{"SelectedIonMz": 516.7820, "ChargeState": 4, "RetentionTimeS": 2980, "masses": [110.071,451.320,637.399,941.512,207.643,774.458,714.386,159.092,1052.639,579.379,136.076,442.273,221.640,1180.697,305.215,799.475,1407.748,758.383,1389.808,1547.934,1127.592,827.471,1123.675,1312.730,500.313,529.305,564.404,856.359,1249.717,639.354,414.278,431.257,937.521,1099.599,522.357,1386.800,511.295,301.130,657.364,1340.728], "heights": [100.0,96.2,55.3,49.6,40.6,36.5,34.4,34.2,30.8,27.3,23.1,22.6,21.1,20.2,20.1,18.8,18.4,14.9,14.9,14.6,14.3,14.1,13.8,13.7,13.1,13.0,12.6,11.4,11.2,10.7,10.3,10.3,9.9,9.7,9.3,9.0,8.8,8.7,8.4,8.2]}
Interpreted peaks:
- 451.320: y(1)
- 637.399: y(2)
- 774.458: y(3)
- 937.521: y(4)
- 1407.748: y(8)
- 442.273: b(1)
- 221.640: b(1)^2
- 529.305: b(2)
- 657.364: b(3)
- 714.386: b(4)
- 827.471: b(5)
- 941.512: b(6)
- 1127.592: b(7)
- 511.295: b(2)-18
- 639.354: b(3)-18
- 414.278: a(1)
- 799.475: a(5)
- 1099.599: a(7)
- 301.130: internal-NW
- 110.071: Imm-H
- 136.076: Imm-Y
- 159.092: Imm-W
- 305.215: tag ion
Likeliest peptide: [+304.2071]-HSQGINWYHWK[+304.2071]
Estimated confidence: very high, 99%
Monoisotopic mass: 2063.0987 Da
Precursor error: +0.1 ppm
Share of listed intensity explained: 70%
Bonds covered: 10 of 10
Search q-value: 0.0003
Protein: Tenascin-R (Tnr, Q05546)
Precursor neutral mass: 2063.099 Da

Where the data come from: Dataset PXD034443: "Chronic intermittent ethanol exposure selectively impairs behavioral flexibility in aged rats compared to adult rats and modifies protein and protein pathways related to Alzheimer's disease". Organism of origin: Rattus norvegicus. The sample: material: hippocampus; time: aged (70 weeks old at start); tmt mix: ethanol gavage and water gavage rats; fraction: 15. Protease for the digest: trypsin. MS instrument: Q Exactive HF.